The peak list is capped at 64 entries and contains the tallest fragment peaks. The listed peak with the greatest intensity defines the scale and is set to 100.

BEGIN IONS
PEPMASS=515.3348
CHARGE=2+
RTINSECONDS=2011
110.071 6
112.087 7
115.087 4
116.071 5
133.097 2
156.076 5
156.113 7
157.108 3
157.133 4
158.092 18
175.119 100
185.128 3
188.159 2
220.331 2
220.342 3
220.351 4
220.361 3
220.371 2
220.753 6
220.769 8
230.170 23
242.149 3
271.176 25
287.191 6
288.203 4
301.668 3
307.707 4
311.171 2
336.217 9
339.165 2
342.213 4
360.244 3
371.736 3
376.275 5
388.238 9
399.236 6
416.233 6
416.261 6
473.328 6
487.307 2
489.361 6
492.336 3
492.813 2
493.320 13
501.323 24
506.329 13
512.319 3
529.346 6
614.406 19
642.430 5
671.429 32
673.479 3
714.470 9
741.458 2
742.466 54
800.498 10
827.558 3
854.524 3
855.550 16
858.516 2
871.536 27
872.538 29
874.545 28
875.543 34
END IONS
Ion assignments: 175.119 is y1 +R, 288.203 is y2 +L, 416.261 is y4 +GA, 529.346 is y5 +I, 642.430 is y6 +I, 287.191 is b1 +(tmt)-G, 388.238 is b2 +T, 501.323 is b3 +I, 614.406 is b4 +I, 671.429 is b5 +G, 742.466 is b6 +A, 855.550 is b7 +L, 157.108 is y1-H2O, 158.092 is y1-NH3, 271.176 is y2-NH3, 342.213 is y3-NH3, 399.236 is y4-NH3, 512.319 is y5-NH3, 360.244 is a2, 473.328 is a3, 714.470 is a6, 827.558 is a7, 506.329 is precursor-H2O++, 157.133 is internal AL-CO, 185.128 is internal AL, 242.149 is internal IGA, 112.087 is imm R-NH3, 230.170 is whole tag
Best match: (tmt)-GTIIGALR
Est. probability: 50%
Other possibilities: (tmt)-GTILGALR [50%]
The sequence fits with Ile and with Leu.
Precursor neutral mass: 1028.655 Da

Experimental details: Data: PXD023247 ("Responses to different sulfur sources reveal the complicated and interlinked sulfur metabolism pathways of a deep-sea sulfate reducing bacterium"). The sample comes from Oceanidesulfovibrio marinus. Recorded for this sample: run type: fraction series; strain: CS1; material: cells. Protease used: trypsin. Mass spectrometer Q Exactive Plus, fragmentation HCD.